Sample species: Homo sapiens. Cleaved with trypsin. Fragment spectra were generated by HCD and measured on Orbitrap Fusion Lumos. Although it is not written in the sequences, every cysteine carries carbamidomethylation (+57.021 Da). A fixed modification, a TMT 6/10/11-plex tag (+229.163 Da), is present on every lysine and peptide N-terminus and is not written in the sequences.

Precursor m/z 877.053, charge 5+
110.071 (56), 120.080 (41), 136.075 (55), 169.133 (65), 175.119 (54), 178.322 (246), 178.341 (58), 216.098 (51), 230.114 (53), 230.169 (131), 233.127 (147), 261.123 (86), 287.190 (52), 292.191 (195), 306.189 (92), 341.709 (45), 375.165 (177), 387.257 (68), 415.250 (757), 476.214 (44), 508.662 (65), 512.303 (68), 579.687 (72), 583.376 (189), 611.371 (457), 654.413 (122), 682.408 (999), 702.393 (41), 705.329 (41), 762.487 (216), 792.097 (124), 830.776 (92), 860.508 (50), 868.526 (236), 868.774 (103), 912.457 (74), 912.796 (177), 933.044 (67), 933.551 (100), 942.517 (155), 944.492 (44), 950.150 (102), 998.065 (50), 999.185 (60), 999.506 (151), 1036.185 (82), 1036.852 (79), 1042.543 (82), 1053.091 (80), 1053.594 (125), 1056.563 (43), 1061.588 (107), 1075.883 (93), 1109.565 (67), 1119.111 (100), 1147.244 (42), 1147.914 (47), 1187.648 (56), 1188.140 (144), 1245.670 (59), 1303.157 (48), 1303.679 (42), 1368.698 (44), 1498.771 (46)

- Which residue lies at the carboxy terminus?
  R, that is, arginine.

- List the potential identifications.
  GQPVAPYNTTQFLMDDHDQEEPDLKTGLYSKR
Match confidence: almost certain, 99%

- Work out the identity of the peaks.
  b5 = 682.408; b2 = 415.250; b4 = 611.371; y11^2 = 868.526; y9^2 = 762.487; a4 = 583.376; y19^3+i = 912.796; PYN internal = 375.165; b7 = 942.517; PY-CO internal = 233.127; y16^2+i = 1188.140; cleaved tag = 230.169; y14-NH3^2+i = 1053.594; y16^3 = 792.097; a5 = 654.413; y14^2 = 1061.588; y18^3 = 868.774; y20^3 = 950.150; y15^2 = 1119.111; y12^2+i = 933.551; PY internal = 261.123; y14-NH3^2 = 1053.091; y19^3 = 912.457; a2 = 387.257; b3 = 512.303; y12^2 = 933.044; y9^3 = 508.662; y21^3 = 999.185; immonium H = 110.071; y16^2 = 1187.648; immonium Y = 136.075; y1 = 175.119; TQ internal = 230.114; b1 = 287.190; NT internal = 216.098; b11-H2O = 1368.698; PYNT internal = 476.214; b8 = 1056.563; y25^3 = 1147.244; immonium F = 120.080

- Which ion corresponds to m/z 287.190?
  The signal at m/z 287.190 is annotated b1: the first residue (G), charge 1+.

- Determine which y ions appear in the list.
  y1, y9, y11, y12, y14, y15, y16, y18, y19, y20, y21 and y25.

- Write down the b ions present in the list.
  b1, b2, b3, b4, b5, b7 and b8.

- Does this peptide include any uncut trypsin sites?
  The sequence shows 2: after K25 and K31.